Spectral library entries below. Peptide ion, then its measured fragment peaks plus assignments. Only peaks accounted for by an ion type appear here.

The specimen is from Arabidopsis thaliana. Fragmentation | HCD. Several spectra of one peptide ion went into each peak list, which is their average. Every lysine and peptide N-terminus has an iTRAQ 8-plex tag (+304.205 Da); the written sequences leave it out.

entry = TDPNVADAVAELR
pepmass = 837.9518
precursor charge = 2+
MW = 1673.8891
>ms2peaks
158.092 / 13% [y1-17]; 175.119 / 53% [y1]; 212.103 / 32% [int(PN)]
271.178 / 16% [y2-17]; 288.203 / 66% [y2]; 311.171 / 22% [int(PNV)]
382.208 / 13% [int(PNVA)]; 406.256 / 12% [b1]; 497.236 / 19% [int(PNVAD)]
503.271 / 12% [b2-18]; 521.283 / 68% [b2]; 568.266 / 11% [int(PNVADA)]
658.389 / 100% [y6]; 732.381 / 16% [b4]; 844.451 / 16% [y8]
1154.617 / 74% [y11]
Confidence: very high, 99%

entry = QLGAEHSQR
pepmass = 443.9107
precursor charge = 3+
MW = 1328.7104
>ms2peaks
101.071 / 7% [imm Q]; 110.071 / 100% [imm H]; 158.093 / 6% [y1-17]
175.119 / 35% [y1]; 207.086 / 2% [int(HS-18)]; 216.098 / 7% [int(SQ)]
225.097 / 10% [int(HS)]; 249.099 / 9% [int(EH-18)]; 264.138 / 14% [y4^2]
267.109 / 9% [int(EH)]; 303.177 / 7% [y2]; 305.210 / 8% [intact tag]
319.653 / 4% [y5-18^2]; 338.144 / 5% [int(AEH)]; 390.209 / 37% [y3]
405.273 / 11% [a1]; 433.267 / 76% [b1]; 527.267 / 33% [y4]
603.373 / 14% [b3]; 656.312 / 11% [y5]; 727.349 / 8% [y6]
784.367 / 21% [y7]; 897.453 / 4% [y8]
Confidence: very high, 99%

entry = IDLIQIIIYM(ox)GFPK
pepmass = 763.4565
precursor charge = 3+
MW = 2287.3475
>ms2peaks
101.070 / 30% [imm Q]; 136.076 / 52% [imm Y]; 418.296 / 31% [b1]
451.320 / 28% [y1]; 533.322 / 96% [b2]; 646.406 / 100% [b3]
759.492 / 49% [b4]; 887.542 / 39% [b5]
Confidence: very high, 99%

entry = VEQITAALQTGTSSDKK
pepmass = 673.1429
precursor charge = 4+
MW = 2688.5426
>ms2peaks
305.208 / 29% [intact tag]; 376.276 / 10% [a1]; 404.277 / 77% [b1]
442.305 / 11% [y2^2]; 451.314 / 52% [y1]; 533.315 / 50% [b2]
661.378 / 100% [b3]; 665.890 / 15% [y7^2]; 716.407 / 12% [y8^2]
774.458 / 21% [b4]; 857.494 / 21% [b5-18]; 875.510 / 16% [b5]
1017.587 / 16% [b7]
Confidence: very high, 99%